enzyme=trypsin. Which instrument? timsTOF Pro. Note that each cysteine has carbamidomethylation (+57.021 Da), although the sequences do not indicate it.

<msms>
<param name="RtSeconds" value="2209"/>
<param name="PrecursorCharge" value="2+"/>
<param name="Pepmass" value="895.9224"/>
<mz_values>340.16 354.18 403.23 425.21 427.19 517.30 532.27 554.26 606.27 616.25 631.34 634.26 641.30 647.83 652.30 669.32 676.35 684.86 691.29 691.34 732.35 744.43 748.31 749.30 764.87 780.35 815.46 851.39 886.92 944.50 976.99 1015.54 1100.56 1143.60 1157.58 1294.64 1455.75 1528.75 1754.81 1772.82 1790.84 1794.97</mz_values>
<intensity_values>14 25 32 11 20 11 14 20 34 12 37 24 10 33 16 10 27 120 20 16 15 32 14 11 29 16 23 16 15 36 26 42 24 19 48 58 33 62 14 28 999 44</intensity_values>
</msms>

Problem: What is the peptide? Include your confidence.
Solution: FDFSHGGPLTAEELDR (0.99)

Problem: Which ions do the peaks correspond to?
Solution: y3 403.23, y4 532.27, a5 606.27, b5-H2O 616.25, b5 634.26, y12 2+ 647.83, b6 691.29, y13 2+ 691.34, y6 732.35, b7 748.31, y14 2+ 764.87, precursor-H2O 2+ 886.92, y10 1100.56, y11 1157.58, y12 1294.64, y14 1528.75, precursor 1790.84

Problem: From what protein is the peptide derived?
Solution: Alanine--tRNA ligase (alaS, Q9A5C1), residues 595 to 610.

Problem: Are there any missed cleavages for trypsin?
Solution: None were missed.

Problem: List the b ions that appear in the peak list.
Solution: b5, b6 and b7.

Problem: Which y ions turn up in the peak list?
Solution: y3, y4, y6, y10, y11, y12, y13 and y14.